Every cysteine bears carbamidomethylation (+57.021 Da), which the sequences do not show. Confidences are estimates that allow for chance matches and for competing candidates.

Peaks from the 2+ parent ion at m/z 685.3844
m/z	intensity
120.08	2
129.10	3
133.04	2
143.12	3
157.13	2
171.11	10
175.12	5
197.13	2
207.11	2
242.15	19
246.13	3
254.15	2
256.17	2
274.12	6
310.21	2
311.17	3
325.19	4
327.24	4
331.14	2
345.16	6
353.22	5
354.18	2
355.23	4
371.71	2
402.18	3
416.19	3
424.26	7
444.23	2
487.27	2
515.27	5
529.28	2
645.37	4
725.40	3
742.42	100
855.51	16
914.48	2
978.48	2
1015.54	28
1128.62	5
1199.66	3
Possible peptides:
* VAALCIPGGAALTR, 99%
Mass error: -0.4 ppm; Bond coverage: 7 of 13; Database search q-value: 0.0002; From protein: Aspartate--tRNA ligase (aspS, Q9KSU0); Residues: 318-331; Organism: Vibrio cholerae; Residues the ladder does not order: V1-A2, G8-T13
Fragment assignments: 175.12 is y1 | 645.37 is y7 | 742.42 is y8 | 371.71 is y8^2 | 855.51 is y9 | 1015.54 is y10 | 1128.62 is y11 | 1199.66 is y12 | 171.11 is b2 | 242.15 is b3 | 355.23 is b4 | 515.27 is b5 | 725.40 is b7 | 143.12 is a2 | 327.24 is a4 | 487.27 is a5 | 246.13 is int LC-28 | 256.17 is int AAL | 274.12 is int LC | 325.19 is int IPGG | 345.16 is int ALC | 354.18 is int PGGAA | 416.19 is int AALC | 133.04 is imm. C(cam)

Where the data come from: The analysed material came from Vibrio cholerae O1 biovar El Tor str. N16961. The sample was digested using trypsin. Acquisition instrument: Orbitrap Fusion Lumos.